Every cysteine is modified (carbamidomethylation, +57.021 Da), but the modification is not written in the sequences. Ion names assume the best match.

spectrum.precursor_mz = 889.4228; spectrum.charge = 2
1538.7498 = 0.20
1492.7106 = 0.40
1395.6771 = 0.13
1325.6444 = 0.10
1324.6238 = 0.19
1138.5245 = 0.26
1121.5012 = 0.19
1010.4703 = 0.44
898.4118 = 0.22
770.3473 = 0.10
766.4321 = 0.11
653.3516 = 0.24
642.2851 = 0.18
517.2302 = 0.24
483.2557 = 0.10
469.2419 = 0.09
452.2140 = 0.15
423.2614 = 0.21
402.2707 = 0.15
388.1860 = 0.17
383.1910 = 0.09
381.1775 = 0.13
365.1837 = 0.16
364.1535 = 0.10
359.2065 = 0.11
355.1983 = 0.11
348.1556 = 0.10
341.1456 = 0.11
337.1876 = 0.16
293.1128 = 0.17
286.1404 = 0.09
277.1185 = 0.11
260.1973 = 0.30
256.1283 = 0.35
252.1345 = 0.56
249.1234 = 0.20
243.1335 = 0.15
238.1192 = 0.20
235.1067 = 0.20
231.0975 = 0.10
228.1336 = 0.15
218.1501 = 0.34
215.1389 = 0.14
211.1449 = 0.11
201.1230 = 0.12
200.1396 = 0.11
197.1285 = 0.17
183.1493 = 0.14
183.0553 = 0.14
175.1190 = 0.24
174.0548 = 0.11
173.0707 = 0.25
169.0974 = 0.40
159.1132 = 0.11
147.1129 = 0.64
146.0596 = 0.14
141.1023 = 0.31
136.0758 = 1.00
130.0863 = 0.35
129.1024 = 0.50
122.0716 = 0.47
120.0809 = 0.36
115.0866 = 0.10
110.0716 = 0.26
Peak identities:
- y1+, 147.1129
- y2+, 218.1501
- y4+, 402.2707
- y8+, 1010.4703
- y9+, 1138.5245
- y11+, 1324.6238
- y12+, 1395.6771
- y13+, 1492.7106
- b3+, 286.1404
- b4+, 383.1910
- y1-H2O+, 129.1024
- y1-NH3+, 130.0863
- y2-H2O+, 200.1396
- y2-NH3+, 201.1230
- y9-NH3+, 1121.5012
- b4-H2O+, 365.1837
- a4+, 355.1983
- int PAS-H2O, 238.1192
- int PAS, 256.1283
- int PASVQ, 483.2557
Interpretation: GDLPASVQCW[+3.9949]EEAIAK
Confidence: 0.85
Other candidates: something unlisted, 0.15
PTMs: oxidation to kynurenine on W10; Precursor mass error: -2.4 ppm; Backbone bonds with an ion: 8 of 15; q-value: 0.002; Order taken from the database: G1-L3, S6-V7, C9-E12, A13-I14

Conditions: The study covers Spodoptera frugiperda and Trichoplusia ni. Experimental condition: strain: Sf21; material: cells; extract: tryptic peptides, high pH reversed-phase prefractionated; method: MaxQuant Andromeda peak list, HCD FTMS. The proteins were cleaved with trypsin. These are deconvoluted peaks, so an ion of higher charge, the precursor included, can appear at its 1+ m/z.